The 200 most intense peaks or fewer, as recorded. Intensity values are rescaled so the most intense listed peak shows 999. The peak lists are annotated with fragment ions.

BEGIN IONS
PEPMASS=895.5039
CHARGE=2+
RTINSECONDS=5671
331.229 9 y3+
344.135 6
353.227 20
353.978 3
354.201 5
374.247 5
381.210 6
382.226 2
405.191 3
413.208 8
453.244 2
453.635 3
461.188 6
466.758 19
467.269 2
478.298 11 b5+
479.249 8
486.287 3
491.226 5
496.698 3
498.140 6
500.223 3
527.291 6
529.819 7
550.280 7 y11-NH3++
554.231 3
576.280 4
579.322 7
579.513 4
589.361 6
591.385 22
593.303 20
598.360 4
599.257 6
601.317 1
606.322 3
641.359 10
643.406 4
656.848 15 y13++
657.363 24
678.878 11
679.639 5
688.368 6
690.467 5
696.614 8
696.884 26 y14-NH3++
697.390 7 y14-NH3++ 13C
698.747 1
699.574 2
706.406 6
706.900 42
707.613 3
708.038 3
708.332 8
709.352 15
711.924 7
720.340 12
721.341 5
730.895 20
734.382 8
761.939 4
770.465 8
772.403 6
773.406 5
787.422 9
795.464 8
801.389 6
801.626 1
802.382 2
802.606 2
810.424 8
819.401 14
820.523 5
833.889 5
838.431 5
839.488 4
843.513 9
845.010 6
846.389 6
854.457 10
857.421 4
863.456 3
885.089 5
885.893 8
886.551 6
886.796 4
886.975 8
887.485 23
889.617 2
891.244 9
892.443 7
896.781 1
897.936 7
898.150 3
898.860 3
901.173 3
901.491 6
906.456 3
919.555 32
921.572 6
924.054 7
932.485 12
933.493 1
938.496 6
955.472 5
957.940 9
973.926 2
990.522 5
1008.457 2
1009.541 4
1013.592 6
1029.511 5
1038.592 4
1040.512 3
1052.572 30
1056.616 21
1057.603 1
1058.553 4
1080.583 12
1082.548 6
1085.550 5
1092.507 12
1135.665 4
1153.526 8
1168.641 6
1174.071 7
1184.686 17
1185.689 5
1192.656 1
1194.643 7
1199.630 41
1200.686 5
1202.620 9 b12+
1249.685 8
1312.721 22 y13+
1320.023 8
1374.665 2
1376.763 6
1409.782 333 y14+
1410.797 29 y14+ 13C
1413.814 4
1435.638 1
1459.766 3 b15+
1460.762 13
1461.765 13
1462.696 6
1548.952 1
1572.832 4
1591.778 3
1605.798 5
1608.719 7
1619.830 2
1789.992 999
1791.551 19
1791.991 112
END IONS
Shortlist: {"LGLPPVPDNADLSGLAIK": "uncertain"}

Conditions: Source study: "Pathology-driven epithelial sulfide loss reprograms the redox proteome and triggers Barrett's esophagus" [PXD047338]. In terms of species, the sample is from Homo sapiens. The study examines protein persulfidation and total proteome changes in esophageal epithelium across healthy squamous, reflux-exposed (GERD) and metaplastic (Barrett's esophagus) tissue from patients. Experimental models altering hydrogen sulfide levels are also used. Recorded for this sample: material: esophageal biopsy. The sample was digested using trypsin. Which instrument? timsTOF Pro 2.